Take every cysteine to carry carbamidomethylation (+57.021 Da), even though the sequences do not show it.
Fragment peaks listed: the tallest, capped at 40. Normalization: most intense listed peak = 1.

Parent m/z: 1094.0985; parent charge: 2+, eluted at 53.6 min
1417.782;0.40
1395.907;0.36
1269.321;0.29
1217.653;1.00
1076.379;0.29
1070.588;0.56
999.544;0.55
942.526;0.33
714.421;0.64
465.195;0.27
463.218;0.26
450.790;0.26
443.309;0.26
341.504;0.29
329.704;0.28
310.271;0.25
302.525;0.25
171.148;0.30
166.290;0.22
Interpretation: VVLDTIESLFAGLDNQAILR
P(correct): 0.90
Alternatives: n/a
Modifications: none
Elemental formula: C98H163N25O31
Calculated monoisotopic mass: 2186.1947 Da
Error: -5.6 ppm
Bonds covered: 6 of 19
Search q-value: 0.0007
Peaks accounted for: 171.148 -> a2+, 714.421 -> y6+, 942.526 -> y8+, 999.544 -> y9+, 1070.588 -> y10+, 1217.653 -> y11+, 1417.782 -> y13+

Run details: Sample from Flavobacterium johnsoniae UW101. Sample conditions: strain: UW101; material: soluble fraction; extract: SDS-PAGE gel bands, trypsin digest. For digestion, trypsin was used. Instrument of acquisition: Orbitrap Fusion Lumos.